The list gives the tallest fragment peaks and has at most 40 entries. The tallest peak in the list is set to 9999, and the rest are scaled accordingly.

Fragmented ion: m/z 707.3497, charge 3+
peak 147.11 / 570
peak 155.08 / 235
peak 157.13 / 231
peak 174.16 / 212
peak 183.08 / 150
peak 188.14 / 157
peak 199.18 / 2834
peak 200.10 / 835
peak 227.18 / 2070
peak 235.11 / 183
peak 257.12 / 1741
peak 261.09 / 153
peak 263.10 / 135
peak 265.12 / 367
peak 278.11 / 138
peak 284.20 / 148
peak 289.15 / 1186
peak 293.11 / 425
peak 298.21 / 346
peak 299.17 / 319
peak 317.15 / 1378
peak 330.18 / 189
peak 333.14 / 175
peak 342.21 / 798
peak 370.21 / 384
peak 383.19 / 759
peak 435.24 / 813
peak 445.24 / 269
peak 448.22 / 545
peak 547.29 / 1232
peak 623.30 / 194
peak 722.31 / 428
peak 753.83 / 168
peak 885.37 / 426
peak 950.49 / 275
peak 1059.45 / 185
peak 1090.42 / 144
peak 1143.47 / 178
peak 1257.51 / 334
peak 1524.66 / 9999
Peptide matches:
  ILAQGIPGLDEQYGDDC[Carbamidomethyl]KK	confident
Formula: C91H146N24O32S; Theoretical neutral mass: 2119.0256 Da; Precursor error: +0.8 ppm; Explained intensity: 71%; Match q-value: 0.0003; Source protein: Coatomer subunit beta (copb-1, Q9TYL9); Residues: 622-640; Species: Caenorhabditis elegans; Observed mass: 2119.027 Da; Order not shown by the fragments: Q4-I6, P7-L9, D10-Q12, G14-D16, C17-K18
What each peak is: 147.11 is y1, 155.08 is int(PG), 199.18 is a2, 200.10 is int(AQ), 227.18 is b2, 257.12 is int(AQG), 298.21 is b3, 299.17 is int(QGI), 370.21 is int(LAQG), 383.19 is int(PGLD), 435.24 is y3, 722.31 is y6, 753.83 is y13-H2O++, 885.37 is y7, 1257.51 is y10, 1524.66 is y13

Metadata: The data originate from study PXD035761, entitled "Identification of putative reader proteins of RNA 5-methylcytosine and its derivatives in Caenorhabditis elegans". Origin (species): Caenorhabditis elegans. Conditions of this sample: material: whole worm lysate, RNA bait pulldown; time: gravid adult; medium: NGM plates with E. coli HB101. Proteolysis: trypsin. The data come from Q Exactive. Fragments with a clear isotope pattern were recalculated as singly charged ions.